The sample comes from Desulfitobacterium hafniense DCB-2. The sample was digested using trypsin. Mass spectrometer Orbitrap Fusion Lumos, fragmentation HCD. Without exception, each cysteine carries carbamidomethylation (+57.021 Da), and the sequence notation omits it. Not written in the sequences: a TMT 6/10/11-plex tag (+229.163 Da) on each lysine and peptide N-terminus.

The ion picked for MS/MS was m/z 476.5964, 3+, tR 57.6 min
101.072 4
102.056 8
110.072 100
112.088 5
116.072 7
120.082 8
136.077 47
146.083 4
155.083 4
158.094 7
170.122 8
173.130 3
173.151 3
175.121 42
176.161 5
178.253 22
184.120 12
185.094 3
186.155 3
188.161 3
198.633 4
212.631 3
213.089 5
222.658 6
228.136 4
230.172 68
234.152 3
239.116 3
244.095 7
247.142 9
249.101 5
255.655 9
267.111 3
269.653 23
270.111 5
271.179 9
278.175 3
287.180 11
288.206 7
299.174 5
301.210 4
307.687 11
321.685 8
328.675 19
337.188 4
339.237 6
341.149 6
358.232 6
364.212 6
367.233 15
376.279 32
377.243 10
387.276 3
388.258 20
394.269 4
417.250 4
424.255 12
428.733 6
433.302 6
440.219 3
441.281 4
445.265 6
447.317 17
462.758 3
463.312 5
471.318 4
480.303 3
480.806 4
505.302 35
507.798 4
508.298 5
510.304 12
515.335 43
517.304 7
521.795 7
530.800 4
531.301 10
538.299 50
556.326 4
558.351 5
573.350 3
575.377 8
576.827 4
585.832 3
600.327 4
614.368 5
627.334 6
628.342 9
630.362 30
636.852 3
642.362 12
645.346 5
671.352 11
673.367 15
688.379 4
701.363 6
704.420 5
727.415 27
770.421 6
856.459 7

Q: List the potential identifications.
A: HGNYPN(deam)GAVLR 99%

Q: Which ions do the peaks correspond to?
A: [(110.072, "H immonium"), (112.088, "R-NH3 immonium"), (136.077, "Y immonium"), (158.094, "y1-NH3+"), (175.121, "y1+"), (184.120, "b1++"), (185.094, "internal-PN(deam)-CO"), (212.631, "b2++"), (213.089, "internal-PN(deam)"), (228.136, "internal-GAV"), (230.172, "tag ion"), (244.095, "internal-N(deam)GA"), (269.653, "b3++"), (270.111, "internal-PN(deam)G"), (271.179, "y2-NH3+"), (288.206, "y2+"), (339.237, "a1+"), (341.149, "internal-PN(deam)GA"), (364.212, "y7++"), (367.233, "b1+"), (387.276, "y3+"), (424.255, "b2+"), (440.219, "internal-PN(deam)GAV"), (510.304, "a3+"), (515.335, "y5+"), (538.299, "b3+"), (627.334, "b10++"), (630.362, "y6+"), (673.367, "a4+"), (701.363, "b4+"), (727.415, "y7+")]